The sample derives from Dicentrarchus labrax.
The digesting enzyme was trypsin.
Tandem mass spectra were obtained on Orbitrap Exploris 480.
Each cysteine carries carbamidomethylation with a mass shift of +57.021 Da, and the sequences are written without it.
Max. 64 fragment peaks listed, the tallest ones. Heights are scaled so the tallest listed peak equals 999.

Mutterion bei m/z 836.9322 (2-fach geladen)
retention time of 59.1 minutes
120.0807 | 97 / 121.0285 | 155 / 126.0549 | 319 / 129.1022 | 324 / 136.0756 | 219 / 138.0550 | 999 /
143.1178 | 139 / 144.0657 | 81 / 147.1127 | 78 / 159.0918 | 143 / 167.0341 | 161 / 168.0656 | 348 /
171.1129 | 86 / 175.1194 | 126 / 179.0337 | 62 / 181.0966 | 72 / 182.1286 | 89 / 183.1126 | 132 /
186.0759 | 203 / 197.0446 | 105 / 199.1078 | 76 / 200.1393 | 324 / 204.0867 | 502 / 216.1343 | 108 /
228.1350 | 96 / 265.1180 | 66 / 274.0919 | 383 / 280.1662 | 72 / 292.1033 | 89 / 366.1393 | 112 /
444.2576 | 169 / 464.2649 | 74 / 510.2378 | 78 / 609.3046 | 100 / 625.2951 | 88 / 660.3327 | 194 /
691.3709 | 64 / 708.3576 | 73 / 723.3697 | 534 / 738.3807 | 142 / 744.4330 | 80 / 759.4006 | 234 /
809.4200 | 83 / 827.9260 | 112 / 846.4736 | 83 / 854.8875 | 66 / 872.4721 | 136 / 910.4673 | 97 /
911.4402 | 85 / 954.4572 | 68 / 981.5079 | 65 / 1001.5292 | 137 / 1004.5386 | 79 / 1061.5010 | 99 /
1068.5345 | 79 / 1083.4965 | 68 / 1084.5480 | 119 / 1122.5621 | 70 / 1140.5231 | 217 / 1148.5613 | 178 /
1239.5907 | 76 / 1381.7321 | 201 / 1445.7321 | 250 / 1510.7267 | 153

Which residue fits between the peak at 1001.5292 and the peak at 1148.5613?
It works out to 147.0321, which fits methionine (M) with oxidation (residue mass 147.0354).

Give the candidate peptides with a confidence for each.
1. QVPTVM[Oxidation]EIVSEPATR: 99%

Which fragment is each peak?
175.1194: y1 | 444.2576: y4 | 660.3327: y6 | 759.4006: y7 | 1001.5292: y9 | 1148.5613: y10 | 1445.7321: y13 | 723.3697: y13^2+ | 228.1350: b2 | 1381.7321: y13-CH4SO | 691.3709: y13-CH4SO^2+ | 200.1393: a2 | 827.9260: parent-H2O^2+
Apparently also in the isolation window: HASTVELSEEGVEASATTVVTSM[Oxidation]R (3+), giving 510.2378: y4 | 609.3046: y5 | 625.2951: b6 | 738.3807: b7 | 809.4200: y7 | 910.4673: y8 | 954.4572: b9 | 981.5079: y9 | 1068.5345: y10 | 1083.4965: b10 | 1140.5231: b11 | 1239.5907: b12